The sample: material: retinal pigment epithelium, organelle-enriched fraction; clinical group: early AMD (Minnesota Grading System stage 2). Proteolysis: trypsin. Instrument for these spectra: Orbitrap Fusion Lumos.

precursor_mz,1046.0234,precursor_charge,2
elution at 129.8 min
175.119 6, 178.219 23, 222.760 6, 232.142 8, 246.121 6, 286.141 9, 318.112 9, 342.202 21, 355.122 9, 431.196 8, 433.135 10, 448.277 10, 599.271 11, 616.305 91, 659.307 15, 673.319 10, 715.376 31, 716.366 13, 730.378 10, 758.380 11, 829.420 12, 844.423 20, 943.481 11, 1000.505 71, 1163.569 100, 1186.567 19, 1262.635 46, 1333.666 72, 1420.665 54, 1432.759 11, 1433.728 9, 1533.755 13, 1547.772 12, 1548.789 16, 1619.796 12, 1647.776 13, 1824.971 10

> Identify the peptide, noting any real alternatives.
LLDMADVAVYGVEVPGTEGR
Reliability: 0.99

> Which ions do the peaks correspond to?
1163.569 is y11+; 616.305 is y6+; 1333.666 is y13+; 1000.505 is y10+; 1262.635 is y12+; 715.376 is y7+; 342.202 is b3+; 844.423 is y8+; 659.307 is b6+; 1547.772 is y15+; 829.420 is b8+; 1432.759 is y14+; 599.271 is y6-NH3+; 758.380 is b7+; 943.481 is y9+; 730.378 is a7+; 318.112 is int(DMA); 286.141 is int(ADV); 431.196 is int(LDMA); 232.142 is y2+; 175.119 is y1+

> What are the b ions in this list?
b3, b6, b7 and b8.